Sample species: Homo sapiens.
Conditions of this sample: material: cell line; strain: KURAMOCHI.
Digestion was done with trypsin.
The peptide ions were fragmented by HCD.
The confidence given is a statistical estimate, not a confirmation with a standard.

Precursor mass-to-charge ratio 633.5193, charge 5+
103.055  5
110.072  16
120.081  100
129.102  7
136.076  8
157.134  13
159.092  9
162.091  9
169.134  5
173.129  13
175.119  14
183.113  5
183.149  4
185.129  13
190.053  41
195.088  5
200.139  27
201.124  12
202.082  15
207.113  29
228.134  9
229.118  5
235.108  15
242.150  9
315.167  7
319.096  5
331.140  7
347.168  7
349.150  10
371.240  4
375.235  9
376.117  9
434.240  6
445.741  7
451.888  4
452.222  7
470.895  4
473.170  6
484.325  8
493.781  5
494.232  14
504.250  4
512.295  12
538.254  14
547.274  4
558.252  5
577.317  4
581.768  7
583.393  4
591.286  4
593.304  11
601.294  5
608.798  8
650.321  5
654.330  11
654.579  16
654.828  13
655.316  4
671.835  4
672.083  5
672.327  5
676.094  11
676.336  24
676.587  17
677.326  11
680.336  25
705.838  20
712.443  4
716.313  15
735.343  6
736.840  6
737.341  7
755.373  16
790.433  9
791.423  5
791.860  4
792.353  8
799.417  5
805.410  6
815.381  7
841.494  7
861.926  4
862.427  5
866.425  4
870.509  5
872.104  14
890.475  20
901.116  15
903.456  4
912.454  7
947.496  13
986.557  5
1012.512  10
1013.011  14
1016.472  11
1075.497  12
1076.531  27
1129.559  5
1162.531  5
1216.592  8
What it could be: {"FSNISPENHISLTNVVGHSLGC(cam)TWHSLR via the M+1 peak": 0.90}
Molecular formula: C138H212N42O42S
Cleavages seen: 17 of 27
Species: Homo sapiens
Measured neutral mass: 3162.560 Da (M+1 peak)
Order not shown by the fragments: F1-S2, P6-I10, S11-L12, N14-V15, G21-C22, T23-W24, S26-L27
Peak labels: 175.119 = y1, 375.235 = y3, 512.295 = y4, 799.417 = y6, 1016.472 = y8, 1129.559 = y9, 1216.592 = y10, 608.798 = y10²⁺, 677.326 = y11²⁺, 451.888 = y11³⁺, 705.838 = y12²⁺, 470.895 = y12³⁺, 755.373 = y13²⁺, 861.926 = y15²⁺, 912.454 = y16²⁺, 1012.512 = y18²⁺, 872.104 = y23³⁺, 901.116 = y24³⁺, 235.108 = b2, 349.150 = b3, 331.140 = b3-H2O, 207.113 = a2, 315.167 = internal SNI, 452.222 = internal NHIS, 591.286 = internal PENHI, 110.072 = imm H, 120.081 = imm F, 159.092 = imm W, 862.427 = y15²⁺+i, 1013.011 = y18²⁺+i